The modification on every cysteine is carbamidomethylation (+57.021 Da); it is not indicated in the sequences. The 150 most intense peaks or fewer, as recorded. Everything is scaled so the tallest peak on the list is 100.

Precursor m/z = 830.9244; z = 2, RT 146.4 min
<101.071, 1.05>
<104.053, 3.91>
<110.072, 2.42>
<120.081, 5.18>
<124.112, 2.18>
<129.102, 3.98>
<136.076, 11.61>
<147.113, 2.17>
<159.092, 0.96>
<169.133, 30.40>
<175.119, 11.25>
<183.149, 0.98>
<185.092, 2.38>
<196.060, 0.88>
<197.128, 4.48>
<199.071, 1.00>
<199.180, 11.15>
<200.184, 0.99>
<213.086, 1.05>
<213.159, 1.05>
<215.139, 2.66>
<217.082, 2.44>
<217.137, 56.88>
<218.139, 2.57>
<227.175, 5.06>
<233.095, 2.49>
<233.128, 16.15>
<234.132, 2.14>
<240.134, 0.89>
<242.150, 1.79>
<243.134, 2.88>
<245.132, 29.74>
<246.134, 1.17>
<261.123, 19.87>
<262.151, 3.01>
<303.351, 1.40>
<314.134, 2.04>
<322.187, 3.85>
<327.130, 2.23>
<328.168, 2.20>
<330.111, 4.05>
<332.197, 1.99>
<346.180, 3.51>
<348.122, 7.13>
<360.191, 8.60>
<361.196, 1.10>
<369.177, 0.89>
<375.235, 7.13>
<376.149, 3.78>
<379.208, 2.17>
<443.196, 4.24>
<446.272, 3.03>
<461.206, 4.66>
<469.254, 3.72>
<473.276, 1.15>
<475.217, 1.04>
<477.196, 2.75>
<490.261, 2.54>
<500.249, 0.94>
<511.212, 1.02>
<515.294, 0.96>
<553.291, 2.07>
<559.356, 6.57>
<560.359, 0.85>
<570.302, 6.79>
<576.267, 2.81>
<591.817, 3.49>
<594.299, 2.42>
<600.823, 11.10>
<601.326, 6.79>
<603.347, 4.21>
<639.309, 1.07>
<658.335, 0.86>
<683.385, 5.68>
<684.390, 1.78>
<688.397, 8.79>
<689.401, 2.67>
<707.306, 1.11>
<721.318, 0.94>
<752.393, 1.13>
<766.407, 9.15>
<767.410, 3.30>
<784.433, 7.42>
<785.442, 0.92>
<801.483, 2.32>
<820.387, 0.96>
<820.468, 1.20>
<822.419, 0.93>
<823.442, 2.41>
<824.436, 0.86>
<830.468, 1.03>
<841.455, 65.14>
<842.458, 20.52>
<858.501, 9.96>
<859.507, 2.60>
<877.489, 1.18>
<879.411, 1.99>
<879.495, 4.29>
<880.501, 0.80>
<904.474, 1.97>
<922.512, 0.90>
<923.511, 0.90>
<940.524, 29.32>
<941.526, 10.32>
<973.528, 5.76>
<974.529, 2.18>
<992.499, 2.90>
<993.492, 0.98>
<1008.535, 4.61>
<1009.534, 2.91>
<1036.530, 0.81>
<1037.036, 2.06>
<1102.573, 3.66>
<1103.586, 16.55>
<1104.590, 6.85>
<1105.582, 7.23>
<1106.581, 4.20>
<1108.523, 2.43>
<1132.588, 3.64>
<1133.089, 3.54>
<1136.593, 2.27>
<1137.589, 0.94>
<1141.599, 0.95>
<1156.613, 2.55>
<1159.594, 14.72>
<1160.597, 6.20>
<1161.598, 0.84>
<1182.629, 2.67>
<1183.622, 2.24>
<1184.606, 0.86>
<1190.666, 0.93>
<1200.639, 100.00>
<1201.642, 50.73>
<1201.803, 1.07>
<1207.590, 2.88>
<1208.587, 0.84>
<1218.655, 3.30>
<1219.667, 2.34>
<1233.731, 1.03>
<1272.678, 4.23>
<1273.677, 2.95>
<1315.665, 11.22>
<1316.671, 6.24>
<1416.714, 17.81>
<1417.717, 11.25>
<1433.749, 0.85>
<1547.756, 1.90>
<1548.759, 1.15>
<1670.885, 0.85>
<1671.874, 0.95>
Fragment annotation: no ion series assigned
Shortlist: no confident match

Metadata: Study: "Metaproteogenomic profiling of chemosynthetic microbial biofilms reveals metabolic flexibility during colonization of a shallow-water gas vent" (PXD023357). Experimental condition: organism: microbial mat metagenome (Epsilon- and Gammaproteobacteria); material: filamentous microbial biofilm; setting: shallow-water marine gas vent, about 3 m depth; extract: total protein, Laemmli buffer and urea, in-gel trypsin digest; method: label-free nanoLC-MS/MS, C18, Q Exactive HF, data-dependent acquisition. The digest was prepared with trypsin.